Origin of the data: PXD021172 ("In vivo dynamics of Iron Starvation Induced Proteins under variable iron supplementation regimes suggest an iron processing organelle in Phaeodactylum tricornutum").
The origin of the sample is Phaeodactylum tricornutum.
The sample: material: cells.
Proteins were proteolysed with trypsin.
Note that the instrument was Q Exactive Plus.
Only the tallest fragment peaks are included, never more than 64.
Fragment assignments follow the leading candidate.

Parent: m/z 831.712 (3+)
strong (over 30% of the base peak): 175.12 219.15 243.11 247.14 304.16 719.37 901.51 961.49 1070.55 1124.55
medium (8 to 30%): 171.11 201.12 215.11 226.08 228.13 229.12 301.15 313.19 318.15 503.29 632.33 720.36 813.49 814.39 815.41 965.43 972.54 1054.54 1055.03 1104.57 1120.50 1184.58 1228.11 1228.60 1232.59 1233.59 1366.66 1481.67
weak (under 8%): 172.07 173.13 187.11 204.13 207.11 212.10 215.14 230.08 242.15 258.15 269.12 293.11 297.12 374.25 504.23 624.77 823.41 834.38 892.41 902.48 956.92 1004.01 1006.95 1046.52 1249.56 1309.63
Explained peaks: y2-NH3 at 201.12, a2 at 219.15, b2 at 247.14, b3 at 304.16, int GLM(ox) at 318.15, y3 at 374.25, y4 at 503.29, y5 at 632.33, y6 at 719.37, y13(2+) at 834.38, y15-NH3(2+) at 956.92, y8 at 961.49, y15(2+) at 965.43, y9 at 1124.55, y11 at 1366.66, y12 at 1481.67
Plausible peptides:
* FVGLM(ox)FDE(cam)DNQYELSEERAK (moderate)
* FVGLM(ox)FDED(cam)NQYELSEERAK (very weak)
* FVGLM(ox)FD(cam)EDNQYELSEERAK (very weak)
These differ only in where the modification sits.
Species: Phaeodactylum tricornutum